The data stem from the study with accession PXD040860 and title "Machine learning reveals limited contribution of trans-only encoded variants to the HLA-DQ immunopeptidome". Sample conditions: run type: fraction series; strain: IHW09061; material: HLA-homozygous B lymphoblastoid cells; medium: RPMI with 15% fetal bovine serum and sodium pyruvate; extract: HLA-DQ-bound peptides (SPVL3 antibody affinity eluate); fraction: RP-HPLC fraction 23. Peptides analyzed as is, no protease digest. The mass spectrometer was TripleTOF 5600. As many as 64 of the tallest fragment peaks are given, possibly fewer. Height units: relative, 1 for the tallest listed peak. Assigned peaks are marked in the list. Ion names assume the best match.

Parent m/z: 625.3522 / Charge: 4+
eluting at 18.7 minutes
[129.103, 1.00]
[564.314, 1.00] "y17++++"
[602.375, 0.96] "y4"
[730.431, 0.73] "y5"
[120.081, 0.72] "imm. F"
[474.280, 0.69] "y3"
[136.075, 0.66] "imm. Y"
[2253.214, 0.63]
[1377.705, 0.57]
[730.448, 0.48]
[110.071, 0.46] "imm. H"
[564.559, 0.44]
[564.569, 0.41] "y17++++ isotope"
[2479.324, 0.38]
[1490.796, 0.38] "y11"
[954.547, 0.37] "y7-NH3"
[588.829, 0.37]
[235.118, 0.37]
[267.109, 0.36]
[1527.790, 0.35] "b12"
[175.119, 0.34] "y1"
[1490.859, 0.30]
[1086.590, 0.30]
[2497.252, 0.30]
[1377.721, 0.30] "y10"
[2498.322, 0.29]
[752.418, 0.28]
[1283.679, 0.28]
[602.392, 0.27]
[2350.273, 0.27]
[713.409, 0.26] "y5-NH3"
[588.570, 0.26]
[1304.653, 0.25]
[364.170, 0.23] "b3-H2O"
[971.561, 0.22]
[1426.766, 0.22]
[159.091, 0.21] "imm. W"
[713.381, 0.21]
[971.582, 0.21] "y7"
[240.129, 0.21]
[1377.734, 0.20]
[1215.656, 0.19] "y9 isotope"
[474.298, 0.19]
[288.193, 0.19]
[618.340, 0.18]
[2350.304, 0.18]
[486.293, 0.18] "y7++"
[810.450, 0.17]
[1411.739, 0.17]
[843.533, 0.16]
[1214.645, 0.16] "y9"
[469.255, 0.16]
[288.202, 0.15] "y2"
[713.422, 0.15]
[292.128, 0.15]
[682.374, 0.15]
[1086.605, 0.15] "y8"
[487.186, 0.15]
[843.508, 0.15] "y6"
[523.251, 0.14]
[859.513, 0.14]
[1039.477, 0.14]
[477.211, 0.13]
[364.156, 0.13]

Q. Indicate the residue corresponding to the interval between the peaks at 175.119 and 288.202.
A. With a residue mass of 113.084, leucine or isoleucine (L/I) matches the gap of 113.083.

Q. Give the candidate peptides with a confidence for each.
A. FPHEQKIKLYQDQLQKWIR - 0.99